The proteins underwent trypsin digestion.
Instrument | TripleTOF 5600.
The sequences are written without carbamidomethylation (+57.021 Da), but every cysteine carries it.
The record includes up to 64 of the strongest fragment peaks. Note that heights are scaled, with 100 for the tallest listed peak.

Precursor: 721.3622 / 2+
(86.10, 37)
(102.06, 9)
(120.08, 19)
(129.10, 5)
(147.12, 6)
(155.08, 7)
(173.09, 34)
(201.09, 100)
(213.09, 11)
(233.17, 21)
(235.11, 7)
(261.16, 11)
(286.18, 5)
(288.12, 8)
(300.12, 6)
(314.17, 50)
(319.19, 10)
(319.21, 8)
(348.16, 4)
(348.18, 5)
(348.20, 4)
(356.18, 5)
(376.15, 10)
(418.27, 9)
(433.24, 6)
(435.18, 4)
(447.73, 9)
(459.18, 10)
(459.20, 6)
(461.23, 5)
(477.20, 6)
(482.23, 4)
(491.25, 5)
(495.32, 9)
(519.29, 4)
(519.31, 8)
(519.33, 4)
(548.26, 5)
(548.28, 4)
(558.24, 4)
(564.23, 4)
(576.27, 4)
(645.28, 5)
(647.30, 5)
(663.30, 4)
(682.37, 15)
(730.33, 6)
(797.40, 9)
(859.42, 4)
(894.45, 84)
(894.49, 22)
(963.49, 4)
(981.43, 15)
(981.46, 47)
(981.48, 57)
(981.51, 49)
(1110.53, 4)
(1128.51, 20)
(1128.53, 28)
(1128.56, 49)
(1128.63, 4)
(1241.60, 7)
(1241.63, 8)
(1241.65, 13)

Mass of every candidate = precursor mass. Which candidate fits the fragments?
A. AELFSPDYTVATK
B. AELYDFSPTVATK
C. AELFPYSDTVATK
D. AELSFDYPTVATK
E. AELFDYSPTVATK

Option A: AELFSPDYTVATK. Compare the matched b and y ions: 15 for A, 7 for B, 10 for C, 11 for D and 11 for E.

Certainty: 99%
Ion assignments:
ion	m/z
b2	201.09
y8	894.45
y9	981.48
b3	314.17
y10	1128.56
Imm-L/I	86.10
a2	173.09
Imm-F	120.08
y6	682.37
y11	1241.65
internal-LF	261.16
y3	319.19
internal-PDY	376.15
y4	418.27
y7	797.40
Imm-E	102.06
y8 2+	447.73
y5	519.31
internal-FS	235.11
internal-PDYT	477.20
a4	433.24
a3	286.18
y9 2+	491.25
y1-H2O	129.10
b4	461.23
internal-PDYTVA	647.30
b5	548.28
internal-PDYTV	576.27
y9-H2O	963.49
y10-H2O	1110.53